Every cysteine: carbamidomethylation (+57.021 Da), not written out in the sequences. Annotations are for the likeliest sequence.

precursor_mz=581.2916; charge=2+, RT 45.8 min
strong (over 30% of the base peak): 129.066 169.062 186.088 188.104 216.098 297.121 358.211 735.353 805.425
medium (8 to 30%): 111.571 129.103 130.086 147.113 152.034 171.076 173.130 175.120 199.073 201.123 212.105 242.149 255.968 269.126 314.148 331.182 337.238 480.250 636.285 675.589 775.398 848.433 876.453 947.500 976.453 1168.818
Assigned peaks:
147.11  y1+ +K
358.21  y3+ +PN
636.29  y5+ +MM[Oxidation]
735.35  y6+ +V
848.43  y7+ +L
186.09  b2+ +GQ
314.15  b3+ +Q
129.10  y1-H2O+
130.09  y1-NH3+
169.06  b2-NH3+
297.12  b3-NH3+
Candidate: GQQLVMM[Oxidation]PNK [uncertain] / GQQLVM[Oxidation]MPNK [uncertain]
The peaks do not settle the modification site.
Observed mass: 1160.569 Da

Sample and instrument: Organism(s): Homo sapiens. Sample conditions: strain: OSU-CLL; material: cells; treatment: alkyne-tagged analog 19; time: 2 h; extract: click-chemistry biotin azide streptavidin pull-down, tryptic digest. Proteins were proteolysed with trypsin. These are HCD spectra acquired on Orbitrap Fusion Lumos.